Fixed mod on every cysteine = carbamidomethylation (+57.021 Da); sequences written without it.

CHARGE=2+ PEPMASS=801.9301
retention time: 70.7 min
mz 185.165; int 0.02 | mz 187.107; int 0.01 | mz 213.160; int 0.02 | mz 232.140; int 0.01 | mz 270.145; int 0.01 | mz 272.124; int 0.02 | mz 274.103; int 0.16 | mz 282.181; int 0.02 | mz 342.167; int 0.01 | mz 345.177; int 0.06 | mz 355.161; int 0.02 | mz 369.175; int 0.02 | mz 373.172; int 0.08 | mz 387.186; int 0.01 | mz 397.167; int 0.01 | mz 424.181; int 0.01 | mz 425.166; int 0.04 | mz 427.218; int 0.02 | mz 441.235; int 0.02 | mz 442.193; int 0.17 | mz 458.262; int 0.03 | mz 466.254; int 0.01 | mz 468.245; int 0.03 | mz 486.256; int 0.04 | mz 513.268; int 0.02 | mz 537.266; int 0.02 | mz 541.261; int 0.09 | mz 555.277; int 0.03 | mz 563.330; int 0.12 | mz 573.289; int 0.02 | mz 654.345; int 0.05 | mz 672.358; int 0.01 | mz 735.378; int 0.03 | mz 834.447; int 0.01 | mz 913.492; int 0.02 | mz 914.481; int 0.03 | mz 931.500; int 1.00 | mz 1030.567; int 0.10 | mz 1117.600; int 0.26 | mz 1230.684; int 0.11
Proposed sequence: TGDVLSVPVGDAFLGR 0.99
Modified residues: none
Molecular formula: C71H115N19O23
Monoisotopic mass: 1601.8413 Da
Mass error: +2.7 ppm
Matched intensity: 83%
Bonds covered: 9 of 15
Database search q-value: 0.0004
Order not fixed by the main ion series: T1-D3, G10-D11, A12-L14, G15-R16
Fragment assignments:
y2	232.140
y5	563.330
y7	735.378
y8	834.447
y9	931.500
y9²⁺	466.254
y10	1030.567
y11	1117.600
y12	1230.684
b3	274.103
b4	373.172
b5	486.256
b6	573.289
b7	672.358
y9-H2O	913.492
y9-NH3	914.481
b4-H2O	355.161
b5-H2O	468.245
b6-H2O	555.277
b7-H2O	654.345
a4	345.177
a5	458.262
int(VL-CO)	185.165
int(SV)	187.107
int(VL)	213.160
int(GDV)	272.124
int(PVGD)	369.175

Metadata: Protease: trypsin. Tandem mass spectra were obtained on Q Exactive by means of HCD fragmentation.